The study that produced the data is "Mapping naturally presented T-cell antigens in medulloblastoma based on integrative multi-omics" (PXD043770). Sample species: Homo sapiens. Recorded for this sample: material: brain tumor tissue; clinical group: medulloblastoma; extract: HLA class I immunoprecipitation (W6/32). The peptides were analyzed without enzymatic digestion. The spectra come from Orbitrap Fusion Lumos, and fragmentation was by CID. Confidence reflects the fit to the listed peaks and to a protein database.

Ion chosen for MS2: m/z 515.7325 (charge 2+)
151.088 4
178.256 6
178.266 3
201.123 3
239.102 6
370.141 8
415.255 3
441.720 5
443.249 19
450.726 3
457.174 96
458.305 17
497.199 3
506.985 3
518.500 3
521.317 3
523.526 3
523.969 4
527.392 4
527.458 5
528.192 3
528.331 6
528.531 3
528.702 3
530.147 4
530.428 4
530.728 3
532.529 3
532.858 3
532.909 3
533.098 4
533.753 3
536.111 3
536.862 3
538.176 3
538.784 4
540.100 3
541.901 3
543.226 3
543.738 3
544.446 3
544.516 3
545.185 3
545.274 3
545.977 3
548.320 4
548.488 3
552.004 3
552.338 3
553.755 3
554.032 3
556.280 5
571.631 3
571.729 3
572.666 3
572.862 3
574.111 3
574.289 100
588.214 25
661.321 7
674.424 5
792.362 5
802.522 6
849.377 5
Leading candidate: VTEIMSMGY [0.99]
Modified residues: none
Elemental formula: C44H71N9O15S2
Calculated monoisotopic mass: 1029.4511 Da
Share of listed intensity explained: 60%
Backbone bonds with an ion: 6 of 8
Protein match: UV excision repair protein RAD23 homolog B (RAD23B, P54727)
Protein's organism: Homo sapiens
Measured neutral mass: 1029.450 Da
Order not fixed by the main ion series: V1-T2, E3-I4
Assignments: b2 (201.12), y2 (239.10), y3 (370.14), a4 (415.26), b4 (443.25), y4 (457.17), b5-18 (556.28), b5 (574.29), y5 (588.21), b6 (661.32), b7 (792.36), b8 (849.38)